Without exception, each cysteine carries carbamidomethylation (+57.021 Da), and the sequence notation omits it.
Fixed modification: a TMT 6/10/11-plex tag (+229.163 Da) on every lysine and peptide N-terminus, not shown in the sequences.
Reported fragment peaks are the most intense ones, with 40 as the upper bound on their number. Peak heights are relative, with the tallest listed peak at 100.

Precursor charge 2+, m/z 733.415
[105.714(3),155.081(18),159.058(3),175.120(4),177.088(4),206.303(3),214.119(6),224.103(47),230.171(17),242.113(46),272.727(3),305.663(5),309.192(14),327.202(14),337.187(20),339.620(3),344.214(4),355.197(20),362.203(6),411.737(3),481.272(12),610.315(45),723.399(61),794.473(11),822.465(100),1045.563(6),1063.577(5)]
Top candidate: NHEIVPGSLIAS
Conf.: 99%
Modifications: only the fixed ones | Calculated mass: 1464.8139 Da | Intensity explained: 82% | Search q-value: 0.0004 | Source protein: Serine/threonine-protein kinase RIO2 (RIOK2, Q9BVS4) | Residues: 29-40
Assignments: int(PG) (155.081), y2 (177.088), int(PGS-H2O) (224.103), cleaved tag (230.171), int(PGS) (242.113), b1 (344.214), int(PGSL) (355.197), b2 (481.272), b3 (610.315), b4 (723.399), a5 (794.473), b5 (822.465), b8-H2O (1045.563), b8 (1063.577)

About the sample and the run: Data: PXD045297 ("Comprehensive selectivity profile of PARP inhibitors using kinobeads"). The biological source of the sample is Homo sapiens. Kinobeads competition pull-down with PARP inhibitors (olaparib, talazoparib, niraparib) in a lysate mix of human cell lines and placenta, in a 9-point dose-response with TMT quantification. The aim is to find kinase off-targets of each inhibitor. Enzyme: trypsin.